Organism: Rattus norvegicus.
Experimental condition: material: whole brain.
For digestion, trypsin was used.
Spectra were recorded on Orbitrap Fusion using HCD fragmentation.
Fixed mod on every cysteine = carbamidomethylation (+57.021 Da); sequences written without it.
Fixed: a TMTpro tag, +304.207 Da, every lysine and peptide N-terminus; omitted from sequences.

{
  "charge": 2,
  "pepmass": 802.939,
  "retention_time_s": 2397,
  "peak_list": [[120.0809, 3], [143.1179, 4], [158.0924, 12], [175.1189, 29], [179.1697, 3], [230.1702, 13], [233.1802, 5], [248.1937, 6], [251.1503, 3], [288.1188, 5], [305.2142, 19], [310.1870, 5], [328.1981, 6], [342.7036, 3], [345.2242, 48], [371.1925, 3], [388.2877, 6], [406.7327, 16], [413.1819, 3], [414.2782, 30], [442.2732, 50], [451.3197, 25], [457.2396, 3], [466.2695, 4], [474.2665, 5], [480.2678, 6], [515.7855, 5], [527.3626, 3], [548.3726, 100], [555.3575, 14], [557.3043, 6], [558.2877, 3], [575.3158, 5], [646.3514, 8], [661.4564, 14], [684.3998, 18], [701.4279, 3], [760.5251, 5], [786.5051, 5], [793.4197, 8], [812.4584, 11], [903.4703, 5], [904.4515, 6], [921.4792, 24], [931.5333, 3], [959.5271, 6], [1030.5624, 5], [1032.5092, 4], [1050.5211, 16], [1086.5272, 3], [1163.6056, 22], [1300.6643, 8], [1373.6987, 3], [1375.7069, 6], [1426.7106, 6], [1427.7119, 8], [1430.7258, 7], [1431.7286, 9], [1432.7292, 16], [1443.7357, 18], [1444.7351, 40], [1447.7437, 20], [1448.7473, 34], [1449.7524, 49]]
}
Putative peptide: HLEQFATEGLR [near certain, 99%]
Modifications: only the fixed ones | Intensity explained: 47% | Backbone bonds with an ion: 9 of 10 | Source protein: Phospholipid-transporting ATPase (Atp8a1, A6JDA0) | Neutral mass: 1603.863 Da
Annotated peaks:
442.2732 → b1
345.2242 → y3
414.2782 → a1
175.1189 → y1
921.4792 → y8
1163.6056 → y10
305.2142 → cleaved tag
684.3998 → b3
1050.5211 → y9
555.3575 → b2
158.0924 → y1-NH3
812.4584 → b4
646.3514 → y6
793.4197 → y7
328.1981 → y3-NH3
557.3043 → y5-H2O
480.2678 → b5 2+
904.4515 → y8-NH3
959.5271 → b5
515.7855 → b6 2+
1030.5624 → b6
575.3158 → y5
288.1188 → internal-TEG
474.2665 → y4
903.4703 → y8-H2O
1032.5092 → y9-H2O
120.0809 → imm F
931.5333 → a5
527.3626 → a2
457.2396 → y4-NH3
558.2877 → y5-NH3
371.1925 → internal-LEQ